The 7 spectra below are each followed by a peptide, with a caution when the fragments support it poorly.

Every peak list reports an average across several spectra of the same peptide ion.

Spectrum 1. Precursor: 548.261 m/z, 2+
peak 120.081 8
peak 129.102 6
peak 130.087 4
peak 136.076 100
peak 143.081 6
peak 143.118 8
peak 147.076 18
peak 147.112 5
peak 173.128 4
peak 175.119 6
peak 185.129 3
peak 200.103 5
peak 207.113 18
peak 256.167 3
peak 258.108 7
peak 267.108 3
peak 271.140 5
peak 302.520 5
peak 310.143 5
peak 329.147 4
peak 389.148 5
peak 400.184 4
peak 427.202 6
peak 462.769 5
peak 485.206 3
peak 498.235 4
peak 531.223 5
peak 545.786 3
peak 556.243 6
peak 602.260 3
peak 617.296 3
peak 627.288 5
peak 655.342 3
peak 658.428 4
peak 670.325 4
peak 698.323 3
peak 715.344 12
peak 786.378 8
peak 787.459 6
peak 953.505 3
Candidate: AAQEMLAAYAG (99%)
Elemental formula: C47H74N12O16S
Intensity explained: 63%
Residues the ladder does not order: L6-A7, A10-G11
Peak labels: 136.076 = immonium Y, 143.081 = b(2), 147.076 = y(2), 185.129 = int LA, 200.103 = int AQ, 256.167 = int LAA, 258.108 = int QE, 271.140 = b(3), 310.143 = y(3), 329.147 = int AQE, 389.148 = int QEM, 400.184 = b(4), 531.223 = b(5), 627.288 = b(6)-NH3, 698.323 = b(7)-NH3, 715.344 = b(7), 786.378 = b(8)

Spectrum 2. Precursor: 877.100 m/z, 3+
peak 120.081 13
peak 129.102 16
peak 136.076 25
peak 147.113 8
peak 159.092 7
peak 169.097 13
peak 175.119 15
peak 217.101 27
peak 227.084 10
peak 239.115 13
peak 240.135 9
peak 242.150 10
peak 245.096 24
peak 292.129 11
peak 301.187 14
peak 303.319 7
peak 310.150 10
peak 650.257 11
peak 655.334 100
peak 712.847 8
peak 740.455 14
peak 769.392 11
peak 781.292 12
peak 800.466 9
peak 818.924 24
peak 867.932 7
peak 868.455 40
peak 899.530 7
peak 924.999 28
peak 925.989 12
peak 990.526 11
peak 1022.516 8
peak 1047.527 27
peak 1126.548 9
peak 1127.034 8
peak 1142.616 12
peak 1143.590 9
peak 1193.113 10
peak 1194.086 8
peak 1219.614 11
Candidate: (ac)-AMYQNMLVVIDPNQDDQPALRR (99%)
Elemental formula: C112H181N33O36S2
Intensity explained: 67%
Residues the ladder does not order: A1-M2, Y3-Q4, P12-D16, Q17-R21
Peak labels: 136.076 = immonium Y, 169.097 = int PA, 175.119 = y(1), 217.101 = a(2), 227.084 = b(2)-H2O, 245.096 = b(2), 292.129 = int YQ, 650.257 = b(5), 655.334 = y(11) 2+, 712.847 = y(12) 2+, 740.455 = y(6), 769.392 = y(13) 2+, 781.292 = b(6), 818.924 = y(14) 2+, 868.455 = y(15) 2+, 924.999 = y(16) 2+, 990.526 = y(17) 2+, 1047.527 = y(18) 2+, 1193.113 = y(20) 2+

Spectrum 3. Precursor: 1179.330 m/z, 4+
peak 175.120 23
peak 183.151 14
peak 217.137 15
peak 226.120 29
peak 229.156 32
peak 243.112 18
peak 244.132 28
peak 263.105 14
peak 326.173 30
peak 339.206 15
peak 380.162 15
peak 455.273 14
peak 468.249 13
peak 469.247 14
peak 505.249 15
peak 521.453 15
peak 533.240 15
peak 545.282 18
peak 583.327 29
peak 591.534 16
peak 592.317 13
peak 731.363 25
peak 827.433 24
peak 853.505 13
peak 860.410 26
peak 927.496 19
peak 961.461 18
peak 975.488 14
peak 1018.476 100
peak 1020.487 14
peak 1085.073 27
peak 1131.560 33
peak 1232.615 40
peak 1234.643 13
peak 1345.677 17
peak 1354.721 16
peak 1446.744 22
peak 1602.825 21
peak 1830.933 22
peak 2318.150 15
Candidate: AAQDFVDIDLDDVMLHSEVN(deam)LPIDFLVNQTLTLGTEWNQQR (55%); or AAQDFVDIDLDDVMLHSEVNLPIDFLVN(deam)QTLTLGTEWNQQR (35%)
Too few site-determining ions to place the modification firmly.
Peak labels under the best match: 175.120 = y(1), 243.112 = int NQ, 263.105 = int DF, 326.173 = int N(deam)LP, 505.249 = a(5), 533.240 = b(5), 545.282 = y(4), 731.363 = y(5), 961.461 = y(7), 1018.476 = y(8), 1131.560 = y(9), 1232.615 = y(10), 1446.744 = y(12)

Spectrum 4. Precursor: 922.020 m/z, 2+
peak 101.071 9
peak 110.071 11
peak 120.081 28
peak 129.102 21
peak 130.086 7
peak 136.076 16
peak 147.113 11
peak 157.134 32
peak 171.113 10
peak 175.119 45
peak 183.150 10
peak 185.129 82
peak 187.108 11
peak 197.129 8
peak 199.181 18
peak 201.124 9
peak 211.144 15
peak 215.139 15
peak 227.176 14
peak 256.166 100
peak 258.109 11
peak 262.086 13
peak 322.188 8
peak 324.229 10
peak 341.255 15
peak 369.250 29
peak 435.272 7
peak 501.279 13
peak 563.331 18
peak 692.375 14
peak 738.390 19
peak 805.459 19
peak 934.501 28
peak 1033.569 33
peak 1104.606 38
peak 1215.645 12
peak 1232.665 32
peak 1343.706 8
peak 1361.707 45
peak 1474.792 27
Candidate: ALALLEQAVEIEQLFR (99%)
Elemental formula: C84H139N21O25
Intensity explained: 78%
Residues the ladder does not order: A1-L2
Peak labels: 101.071 = immonium Q, 120.081 = immonium F, 157.134 = a(2), 171.113 = int AV, 175.119 = y(1), 185.129 = b(2), 199.181 = int LL-CO, 227.176 = int LL, 256.166 = b(3), 258.109 = int EQ, 322.188 = y(2), 341.255 = a(4), 369.250 = b(4), 435.272 = y(3), 563.331 = y(4), 692.375 = y(5), 805.459 = y(6), 934.501 = y(7), 1033.569 = y(8), 1104.606 = y(9), 1215.645 = y(10)-NH3, 1232.665 = y(10), 1343.706 = y(11)-H2O, 1361.707 = y(11), 1474.792 = y(12)

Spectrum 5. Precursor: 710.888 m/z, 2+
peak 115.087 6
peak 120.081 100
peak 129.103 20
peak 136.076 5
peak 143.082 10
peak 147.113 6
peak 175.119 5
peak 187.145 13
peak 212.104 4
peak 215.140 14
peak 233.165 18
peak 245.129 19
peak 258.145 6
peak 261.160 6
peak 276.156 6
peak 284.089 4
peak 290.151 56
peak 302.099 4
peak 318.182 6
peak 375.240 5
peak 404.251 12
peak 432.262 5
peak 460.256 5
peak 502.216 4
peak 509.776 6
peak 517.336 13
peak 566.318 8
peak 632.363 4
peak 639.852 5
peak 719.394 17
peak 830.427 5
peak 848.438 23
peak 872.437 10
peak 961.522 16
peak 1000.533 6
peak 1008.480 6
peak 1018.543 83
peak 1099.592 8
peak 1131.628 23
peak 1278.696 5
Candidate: AAFLGLESDLKEK (99%)
Elemental formula: C64H105N15O21
Intensity explained: 82%
Residues the ladder does not order: none
Peak labels: 115.087 = a(2), 120.081 = immonium F, 129.103 = y(1)-H2O, 143.082 = b(2), 147.113 = y(1), 233.165 = int FL-CO, 258.145 = y(2)-H2O, 261.160 = int FL, 276.156 = y(2), 290.151 = b(3), 318.182 = int FLG, 404.251 = y(3), 432.262 = a(5), 460.256 = b(5), 509.776 = y(9) 2+, 517.336 = y(4), 566.318 = y(10) 2+, 632.363 = y(5), 639.852 = y(11) 2+, 719.394 = y(6), 830.427 = y(7)-H2O, 848.438 = y(7), 961.522 = y(8), 1000.533 = y(9)-H2O, 1018.543 = y(9), 1131.628 = y(10), 1278.696 = y(11)

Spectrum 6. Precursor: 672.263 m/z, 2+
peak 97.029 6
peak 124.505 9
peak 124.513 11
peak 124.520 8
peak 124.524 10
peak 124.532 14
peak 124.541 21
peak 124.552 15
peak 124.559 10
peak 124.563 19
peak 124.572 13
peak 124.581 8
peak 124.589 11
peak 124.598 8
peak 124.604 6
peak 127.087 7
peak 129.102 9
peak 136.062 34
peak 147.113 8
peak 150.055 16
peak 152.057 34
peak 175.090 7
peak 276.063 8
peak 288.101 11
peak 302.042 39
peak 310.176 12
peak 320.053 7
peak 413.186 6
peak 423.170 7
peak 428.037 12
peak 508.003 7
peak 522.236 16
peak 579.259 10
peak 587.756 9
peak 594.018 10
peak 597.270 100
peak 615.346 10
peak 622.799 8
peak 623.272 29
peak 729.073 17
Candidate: AMS(ph)DDEPKQDK (90%)
Elemental formula: C50H83N14O25PS
Intensity explained: 15%
Residues the ladder does not order: A1-E6, P7-D10
Peak labels: 129.102 = y(1)-H2O, 147.113 = y(1), 175.090 = a(2), 522.236 = y(9)-H3PO4 2+, 587.756 = y(10)-H3PO4 2+, 615.346 = y(5), 623.272 = precursor-H3PO4 2+

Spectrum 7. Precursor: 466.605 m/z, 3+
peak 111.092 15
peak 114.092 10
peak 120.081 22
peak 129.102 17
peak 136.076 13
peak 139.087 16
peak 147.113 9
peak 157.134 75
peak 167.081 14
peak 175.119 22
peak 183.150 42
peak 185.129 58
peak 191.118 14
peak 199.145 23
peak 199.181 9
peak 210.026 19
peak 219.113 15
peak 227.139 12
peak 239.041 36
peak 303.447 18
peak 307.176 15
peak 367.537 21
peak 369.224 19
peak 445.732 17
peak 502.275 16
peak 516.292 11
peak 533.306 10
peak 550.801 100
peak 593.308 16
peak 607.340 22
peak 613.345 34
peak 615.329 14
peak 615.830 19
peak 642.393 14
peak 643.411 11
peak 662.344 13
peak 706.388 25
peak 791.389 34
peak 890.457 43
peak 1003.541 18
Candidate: ALLPLVEEKTER (99%)
Elemental formula: C62H108N16O20
Intensity explained: 48%
Residues the ladder does not order: A1-L2, K9-E11
Peak labels: 157.134 = a(2), 175.119 = y(1), 185.129 = b(2), 367.537 = y(9) 3+, 445.732 = y(7) 2+, 502.275 = y(8) 2+, 533.306 = y(4), 550.801 = y(9) 2+, 607.340 = y(10) 2+, 662.344 = y(5), 791.389 = y(6), 890.457 = y(7), 1003.541 = y(8)

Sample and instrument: Species sampled: Escherichia coli. Precursor fragmentation: HCD.